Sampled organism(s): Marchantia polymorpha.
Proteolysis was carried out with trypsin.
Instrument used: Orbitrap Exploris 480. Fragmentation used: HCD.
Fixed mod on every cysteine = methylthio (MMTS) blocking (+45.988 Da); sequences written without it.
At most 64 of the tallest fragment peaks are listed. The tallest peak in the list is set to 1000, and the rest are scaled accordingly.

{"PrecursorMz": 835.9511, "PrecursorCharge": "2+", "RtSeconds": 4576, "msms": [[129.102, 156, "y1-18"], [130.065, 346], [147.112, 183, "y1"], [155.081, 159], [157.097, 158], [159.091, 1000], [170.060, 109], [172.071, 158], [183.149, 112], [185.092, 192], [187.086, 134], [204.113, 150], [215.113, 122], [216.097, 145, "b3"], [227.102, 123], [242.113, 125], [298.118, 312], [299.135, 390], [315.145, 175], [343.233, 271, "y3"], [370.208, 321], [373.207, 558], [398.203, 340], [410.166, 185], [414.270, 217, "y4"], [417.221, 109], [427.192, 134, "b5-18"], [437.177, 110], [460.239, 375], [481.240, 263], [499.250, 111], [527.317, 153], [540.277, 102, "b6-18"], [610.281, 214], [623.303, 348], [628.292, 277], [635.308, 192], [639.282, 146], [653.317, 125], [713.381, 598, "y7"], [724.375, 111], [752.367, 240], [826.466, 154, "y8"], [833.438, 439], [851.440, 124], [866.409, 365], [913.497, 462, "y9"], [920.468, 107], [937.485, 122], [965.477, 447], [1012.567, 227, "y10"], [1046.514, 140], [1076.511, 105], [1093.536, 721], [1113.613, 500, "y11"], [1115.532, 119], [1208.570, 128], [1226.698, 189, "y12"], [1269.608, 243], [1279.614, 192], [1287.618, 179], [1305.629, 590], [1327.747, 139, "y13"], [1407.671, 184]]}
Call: SGAQTLTVSLPSDAPVK
Est. probability: 99%
Modified residues: none | Molecular formula: C72H123N19O26 | Precursor error: -0.6 ppm | Matched intensity: 22% | Cleavages seen: 11 of 16 | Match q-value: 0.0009 | Source protein: Ubiquitin-like domain-containing protein (AXG93_285s1340, A0A176VS16) | Residues: 18-34 | Organism: Marchantia polymorpha